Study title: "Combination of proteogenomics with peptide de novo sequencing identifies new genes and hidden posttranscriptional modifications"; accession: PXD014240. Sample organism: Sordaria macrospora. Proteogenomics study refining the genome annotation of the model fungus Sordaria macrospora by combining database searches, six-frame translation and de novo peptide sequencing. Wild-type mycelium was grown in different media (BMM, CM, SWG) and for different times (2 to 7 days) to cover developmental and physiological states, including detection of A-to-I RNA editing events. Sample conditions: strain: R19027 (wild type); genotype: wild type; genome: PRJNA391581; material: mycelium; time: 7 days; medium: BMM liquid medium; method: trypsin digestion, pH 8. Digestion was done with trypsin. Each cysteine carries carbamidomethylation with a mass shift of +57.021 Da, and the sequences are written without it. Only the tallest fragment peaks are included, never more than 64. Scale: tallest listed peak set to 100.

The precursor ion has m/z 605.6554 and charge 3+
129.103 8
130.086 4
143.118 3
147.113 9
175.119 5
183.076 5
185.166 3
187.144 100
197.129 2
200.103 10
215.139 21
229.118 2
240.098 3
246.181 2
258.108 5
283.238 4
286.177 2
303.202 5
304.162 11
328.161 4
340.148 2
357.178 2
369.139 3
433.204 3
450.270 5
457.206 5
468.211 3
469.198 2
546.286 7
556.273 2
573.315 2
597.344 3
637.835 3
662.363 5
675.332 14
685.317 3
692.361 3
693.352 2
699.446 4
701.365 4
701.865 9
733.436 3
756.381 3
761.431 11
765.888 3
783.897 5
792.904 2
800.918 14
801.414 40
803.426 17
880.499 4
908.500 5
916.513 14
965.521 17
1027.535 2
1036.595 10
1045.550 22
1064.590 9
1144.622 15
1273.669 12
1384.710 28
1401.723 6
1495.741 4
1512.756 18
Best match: TIAQQEVEIKELEER, near certain, 99%
Calculated mass: 1813.9422 Da; Precursor mass error: +1.2 ppm; Share of listed intensity explained: 58%; Cleavages seen: 13 of 14; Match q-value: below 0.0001; From protein: Mediator of RNA polymerase II transcription subunit 9 (MED9, A0A8S9A2N8); Species: Sordaria macrospora; Stretches of unproven order: T1-I2
Interpreted peaks: 175.119 (y1); 187.144 (a2); 197.129 (b2-H2O); 200.103 (int AQ); 215.139 (b2); 229.118 (int EV); 240.098 (int QE-H2O); 258.108 (int QE); 286.177 (b3); 304.162 (y2); 328.161 (int AQQ); 357.178 (int QEV); 433.204 (y3); 457.206 (int AQQE); 546.286 (y4); 675.332 (y5); 692.361 (y11-H2O++); 701.365 (y11++); 800.918 (y13++); 803.426 (y6); 916.513 (y7); 1027.535 (y8-H2O); 1045.550 (y8); 1144.622 (y9); 1273.669 (y10); 1401.723 (y11); 1512.756 (y12-NH3)
Another precursor seems to contribute: RLASSFVFGVK (2+, m/z 605.85): 147.113 (y1); 246.181 (y2); 303.202 (y3); 450.270 (y4); 662.363 (b6); 761.431 (b7); 908.500 (b8); 965.521 (b9); 1064.590 (b10)